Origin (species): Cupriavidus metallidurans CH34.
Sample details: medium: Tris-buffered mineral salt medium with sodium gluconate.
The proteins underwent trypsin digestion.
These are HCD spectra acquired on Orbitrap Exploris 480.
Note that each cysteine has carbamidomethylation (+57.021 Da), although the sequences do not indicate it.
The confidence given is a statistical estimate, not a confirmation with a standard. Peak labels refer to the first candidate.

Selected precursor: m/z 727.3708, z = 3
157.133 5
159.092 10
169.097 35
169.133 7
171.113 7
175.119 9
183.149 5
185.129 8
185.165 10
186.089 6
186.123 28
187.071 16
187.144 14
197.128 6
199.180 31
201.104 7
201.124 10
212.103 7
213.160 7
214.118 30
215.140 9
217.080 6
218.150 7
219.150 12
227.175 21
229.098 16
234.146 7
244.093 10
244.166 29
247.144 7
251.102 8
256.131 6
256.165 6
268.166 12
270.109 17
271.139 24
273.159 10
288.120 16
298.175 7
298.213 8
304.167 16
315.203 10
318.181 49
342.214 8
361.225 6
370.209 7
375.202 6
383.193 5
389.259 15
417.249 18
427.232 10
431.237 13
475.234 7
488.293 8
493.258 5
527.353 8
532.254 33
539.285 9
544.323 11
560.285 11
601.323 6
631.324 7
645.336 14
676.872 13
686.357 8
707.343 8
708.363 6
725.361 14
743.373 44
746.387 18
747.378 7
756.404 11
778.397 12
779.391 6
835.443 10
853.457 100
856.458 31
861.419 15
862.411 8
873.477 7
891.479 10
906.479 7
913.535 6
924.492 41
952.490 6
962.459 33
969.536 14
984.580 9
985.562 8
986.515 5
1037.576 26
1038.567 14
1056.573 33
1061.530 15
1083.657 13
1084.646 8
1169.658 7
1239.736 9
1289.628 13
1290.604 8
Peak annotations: a2 = 199.180; b2 = 227.175; y2 = 244.166; y3-NH3 = 298.175; b3 = 298.213; y3 = 315.203; y4 = 475.234; y5 = 532.254; y6 = 645.336; y7 = 746.387; y8 = 861.419; b8-H2O = 873.477; b8 = 891.479; y9 = 962.459; y10 = 1061.530; y12 = 1289.628
Likeliest peptide: ILATTLDYPMVTDTLGCAPK
Estimated confidence: almost certain
Close rivals: none found
Chemical formula: C96H158N22O31S2
Calculated mass: 2179.0905 Da
Error: +0.0 ppm
Protein: Taurine ABC-type transporter, periplasmic component (tauA, Q1LJE4)
Species: Cupriavidus metallidurans
Neutral mass: 2179.091 Da
Order taken from the database: T4-Y8, P9-M10, P19-K20